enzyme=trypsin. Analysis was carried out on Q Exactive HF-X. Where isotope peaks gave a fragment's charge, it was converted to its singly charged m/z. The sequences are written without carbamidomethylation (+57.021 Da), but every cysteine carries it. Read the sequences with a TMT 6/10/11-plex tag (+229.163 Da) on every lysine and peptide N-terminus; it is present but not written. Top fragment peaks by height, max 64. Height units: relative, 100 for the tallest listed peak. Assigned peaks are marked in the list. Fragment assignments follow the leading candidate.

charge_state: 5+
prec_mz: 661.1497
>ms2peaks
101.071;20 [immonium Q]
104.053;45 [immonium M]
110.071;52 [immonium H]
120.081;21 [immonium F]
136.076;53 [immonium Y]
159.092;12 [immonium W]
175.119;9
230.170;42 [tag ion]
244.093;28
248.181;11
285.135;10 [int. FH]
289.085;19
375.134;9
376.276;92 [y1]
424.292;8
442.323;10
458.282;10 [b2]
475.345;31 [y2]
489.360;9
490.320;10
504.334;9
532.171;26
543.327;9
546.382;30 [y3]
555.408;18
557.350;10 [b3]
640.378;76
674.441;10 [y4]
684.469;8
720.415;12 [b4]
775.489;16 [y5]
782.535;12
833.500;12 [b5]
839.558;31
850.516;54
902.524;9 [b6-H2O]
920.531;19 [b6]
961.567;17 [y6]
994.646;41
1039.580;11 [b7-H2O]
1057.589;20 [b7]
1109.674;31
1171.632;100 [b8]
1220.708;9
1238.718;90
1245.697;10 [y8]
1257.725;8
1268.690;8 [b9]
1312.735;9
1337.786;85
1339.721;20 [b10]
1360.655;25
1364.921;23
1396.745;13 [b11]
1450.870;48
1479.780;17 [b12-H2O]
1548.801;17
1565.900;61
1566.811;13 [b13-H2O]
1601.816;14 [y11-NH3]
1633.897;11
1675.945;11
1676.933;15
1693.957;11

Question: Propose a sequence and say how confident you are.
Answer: LDVYLSHNPAGTSVQNMFHWTQAVK [99%]

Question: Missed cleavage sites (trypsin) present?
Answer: No, none.

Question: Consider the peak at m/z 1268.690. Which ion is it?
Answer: The peak at m/z 1268.690 is assigned to b9, which represents the first 9 residues (LDVYLSHNP), charge 1+.

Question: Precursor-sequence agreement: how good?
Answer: Error +0.1 ppm vs. calculated m/z 661.1497.

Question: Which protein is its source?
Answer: Gastric triacylglycerol lipase (LIPF, P07098), residues 275 to 299.